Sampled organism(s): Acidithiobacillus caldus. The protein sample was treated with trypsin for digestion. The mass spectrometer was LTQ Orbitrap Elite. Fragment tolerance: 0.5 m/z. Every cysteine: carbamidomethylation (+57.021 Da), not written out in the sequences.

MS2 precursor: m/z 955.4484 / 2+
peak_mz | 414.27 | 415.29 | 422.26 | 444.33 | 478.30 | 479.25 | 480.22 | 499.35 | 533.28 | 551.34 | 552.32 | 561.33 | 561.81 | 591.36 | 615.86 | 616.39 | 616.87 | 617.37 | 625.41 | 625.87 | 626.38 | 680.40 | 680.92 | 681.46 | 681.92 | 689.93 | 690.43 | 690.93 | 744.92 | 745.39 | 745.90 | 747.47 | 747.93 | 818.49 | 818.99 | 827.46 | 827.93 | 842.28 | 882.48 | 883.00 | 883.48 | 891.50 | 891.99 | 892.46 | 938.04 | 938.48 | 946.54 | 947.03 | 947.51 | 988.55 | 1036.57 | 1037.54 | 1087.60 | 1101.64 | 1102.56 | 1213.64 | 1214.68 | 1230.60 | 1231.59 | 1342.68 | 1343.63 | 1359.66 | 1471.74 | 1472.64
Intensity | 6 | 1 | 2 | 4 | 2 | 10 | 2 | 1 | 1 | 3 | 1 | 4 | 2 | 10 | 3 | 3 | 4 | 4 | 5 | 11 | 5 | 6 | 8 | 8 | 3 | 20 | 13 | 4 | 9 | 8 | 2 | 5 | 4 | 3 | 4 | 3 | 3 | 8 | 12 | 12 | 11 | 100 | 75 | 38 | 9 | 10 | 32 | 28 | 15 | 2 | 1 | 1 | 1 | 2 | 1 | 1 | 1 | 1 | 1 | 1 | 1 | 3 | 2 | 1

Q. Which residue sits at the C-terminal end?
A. That is lysine (K).

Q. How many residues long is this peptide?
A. Peptide length = 16 residues.

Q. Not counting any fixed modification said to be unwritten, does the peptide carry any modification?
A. No, nothing to report.

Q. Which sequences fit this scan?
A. {"SISEDEGRRAEEEFQK": "99%"}

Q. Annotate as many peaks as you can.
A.
946.54  p-H2O++
689.93  y11++
882.48  b15++
744.92  b13++
680.40  y5
747.47  y12++
625.41  y10++
551.34  y4
1359.66  b12
818.49  b14++
422.26  y3
552.32  y4 13C
1230.60  b11